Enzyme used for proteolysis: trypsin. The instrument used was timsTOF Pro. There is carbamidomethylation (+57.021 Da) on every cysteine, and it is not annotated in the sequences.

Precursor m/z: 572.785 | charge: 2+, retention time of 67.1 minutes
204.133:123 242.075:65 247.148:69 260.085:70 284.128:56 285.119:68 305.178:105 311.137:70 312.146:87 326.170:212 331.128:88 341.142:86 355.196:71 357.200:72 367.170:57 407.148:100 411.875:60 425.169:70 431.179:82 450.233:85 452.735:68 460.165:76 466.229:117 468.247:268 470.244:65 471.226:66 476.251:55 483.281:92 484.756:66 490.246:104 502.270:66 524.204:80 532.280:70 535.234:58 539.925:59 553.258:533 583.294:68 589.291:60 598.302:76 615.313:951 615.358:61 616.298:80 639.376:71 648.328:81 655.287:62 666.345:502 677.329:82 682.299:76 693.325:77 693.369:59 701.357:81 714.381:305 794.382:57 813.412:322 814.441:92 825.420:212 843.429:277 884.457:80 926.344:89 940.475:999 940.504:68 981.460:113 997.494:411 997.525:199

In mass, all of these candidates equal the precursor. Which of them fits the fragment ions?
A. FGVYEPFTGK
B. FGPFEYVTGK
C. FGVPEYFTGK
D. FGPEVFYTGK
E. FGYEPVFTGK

FGPEVFYTGK (D). For the b and y ions, the match counts are 5 for A, 5 for B, 6 for C, 9 for D and 5 for E.

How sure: very strong, 99%
Peak labels: 204.133 = y2, 305.178 = y3, 311.137 = int FY, 326.170 = int PEV, 450.233 = y4-H2O, 468.247 = y4, 490.246 = y9-H2O++, 615.313 = y5, 677.329 = b6, 714.381 = y6, 825.420 = y7-H2O, 843.429 = y7, 940.475 = y8, 997.494 = y9
Probably co-isolated: GSDAFISGFDK, charge 2, m/z 572.27; its peaks: 260.085 = b3, 466.229 = y4, 553.258 = y5, 666.345 = y6, 813.412 = y7